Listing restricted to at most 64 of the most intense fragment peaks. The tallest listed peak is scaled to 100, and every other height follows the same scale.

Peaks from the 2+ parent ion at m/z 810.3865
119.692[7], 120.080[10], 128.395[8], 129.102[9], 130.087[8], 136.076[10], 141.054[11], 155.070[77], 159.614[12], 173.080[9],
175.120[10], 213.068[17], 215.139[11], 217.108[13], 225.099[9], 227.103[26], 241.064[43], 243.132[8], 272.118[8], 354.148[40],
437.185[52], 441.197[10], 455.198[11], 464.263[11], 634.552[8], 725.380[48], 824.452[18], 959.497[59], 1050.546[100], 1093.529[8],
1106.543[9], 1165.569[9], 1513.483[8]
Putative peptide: C[Pyro-carbamidomethyl]PLTDPEVTNYSLK
How sure: 0.40
Could also be: another sequence or form (confidence 0.60)
Measured neutral mass: 1618.758 Da
Fragment annotation: y6 at 725.380, y7 +V at 824.452, y9 +PE at 1050.546, y10 +D at 1165.569, b2 +C[Pyro-carbamidomethyl]P at 241.064, b3 +L at 354.148, b4 +T at 455.198, y1-H2O at 129.102, y1-NH3 at 130.087, b4-H2O at 437.185, a2 at 213.068, internal LT at 215.139, internal PE at 227.103, internal DPEV at 441.197, imm. Y at 136.076

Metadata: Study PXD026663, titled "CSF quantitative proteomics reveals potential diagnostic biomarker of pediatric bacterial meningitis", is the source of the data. Organism(s): Homo sapiens. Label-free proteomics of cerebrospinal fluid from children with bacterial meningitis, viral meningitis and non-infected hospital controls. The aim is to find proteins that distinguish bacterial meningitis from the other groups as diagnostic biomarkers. Experimental condition: material: cerebrospinal fluid. Enzyme used for proteolysis: trypsin. Measured on Q Exactive. Note that fragments of known charge are reported as if singly charged.